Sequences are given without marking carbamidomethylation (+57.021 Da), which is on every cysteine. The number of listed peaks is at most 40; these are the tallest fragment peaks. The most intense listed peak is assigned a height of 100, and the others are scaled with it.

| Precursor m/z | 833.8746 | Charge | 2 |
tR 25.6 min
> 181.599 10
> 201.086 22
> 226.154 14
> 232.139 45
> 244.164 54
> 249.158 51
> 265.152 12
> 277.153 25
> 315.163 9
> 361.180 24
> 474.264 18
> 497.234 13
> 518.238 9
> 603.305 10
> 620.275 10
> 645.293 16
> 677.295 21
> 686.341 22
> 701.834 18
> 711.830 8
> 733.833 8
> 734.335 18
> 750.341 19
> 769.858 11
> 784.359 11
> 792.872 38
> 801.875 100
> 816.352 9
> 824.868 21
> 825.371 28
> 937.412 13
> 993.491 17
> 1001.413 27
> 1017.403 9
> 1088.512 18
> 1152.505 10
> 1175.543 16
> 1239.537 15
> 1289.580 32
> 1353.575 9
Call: EALNSCNKM(+15.99)EIEGR
ID confidence: secure
Other candidates: none close
Calculated monoisotopic mass: 1665.7451 Da; Mass error: -6.2 ppm; Explained intensity: 60%; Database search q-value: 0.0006; From protein: Nucleolin (Ncl, P09405); Protein positions: 539-552; Species: Mus musculus; Measured neutral mass: 1665.735 Da; Order not fixed by the main ion series: E1-A2, C6-K8, G13-R14
Marked peaks: 201.086 = b2, 232.139 = y2, 315.163 = LNS internal, 361.180 = y3, 474.264 = y4, 497.234 = b5-H2O, 603.305 = y5, 620.275 = y10++, 645.293 = y11-CH4SO++, 677.295 = y11++, 686.341 = y6-CH4SO, 701.834 = y12-CH4SO++, 733.833 = y12++, 750.341 = y6, 801.875 = p-CH4SO++, 824.868 = p-H2O++, 825.371 = p-H2O++ M+1, 1088.512 = y9-CH4SO, 1152.505 = y9, 1175.543 = y10-CH4SO, 1239.537 = y10, 1289.580 = y11-CH4SO, 1353.575 = y11

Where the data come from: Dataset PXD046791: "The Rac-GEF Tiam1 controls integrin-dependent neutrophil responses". The specimen is from Mus musculus. The sample: material: neutrophils; treatment: fMLP; bait GST-Rac1-G15A; extract: GST-Rac1-G15A pull-down, high-pH reversed-phase fractions. Proteins were digested with trypsin. MS instrument: Orbitrap Fusion Lumos | fragmentation: HCD.